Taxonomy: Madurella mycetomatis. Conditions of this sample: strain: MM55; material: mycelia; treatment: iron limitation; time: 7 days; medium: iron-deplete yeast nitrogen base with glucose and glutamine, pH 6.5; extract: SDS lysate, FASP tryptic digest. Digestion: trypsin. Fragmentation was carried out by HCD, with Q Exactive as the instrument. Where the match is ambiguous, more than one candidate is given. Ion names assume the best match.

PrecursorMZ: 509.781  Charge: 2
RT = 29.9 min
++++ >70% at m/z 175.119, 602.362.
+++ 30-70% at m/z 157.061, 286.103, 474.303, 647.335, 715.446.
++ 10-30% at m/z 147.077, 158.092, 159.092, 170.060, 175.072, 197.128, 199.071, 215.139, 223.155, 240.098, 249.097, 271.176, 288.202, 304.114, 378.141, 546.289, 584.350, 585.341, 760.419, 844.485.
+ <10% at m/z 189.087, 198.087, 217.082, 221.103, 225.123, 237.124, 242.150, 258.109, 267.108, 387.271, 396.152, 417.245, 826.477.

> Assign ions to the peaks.
175.119 y1 +R, 288.202 y2 +L, 387.271 y3 +V, 474.303 y4 +S, 602.362 y5 +Q, 715.446 y6 +I, 844.485 y7 +E, 175.072 b2 +SS, 304.114 b3 +E, 158.092 y1-NH3, 271.176 y2-NH3, 584.350 y5-H2O, 585.341 y5-NH3, 826.477 y7-H2O, 157.061 b2-H2O, 286.103 b3-H2O, 147.077 a2, 189.087 int(SE-CO), 199.071 int(SE-H2O), 217.082 int(SE), 242.150 int(IQ)

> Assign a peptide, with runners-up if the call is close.
SSEIQSVLR
Match confidence: high, 99%

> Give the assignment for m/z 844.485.
m/z 844.485, ion y7, the last 7 residues (EIQSVLR), charge 1+.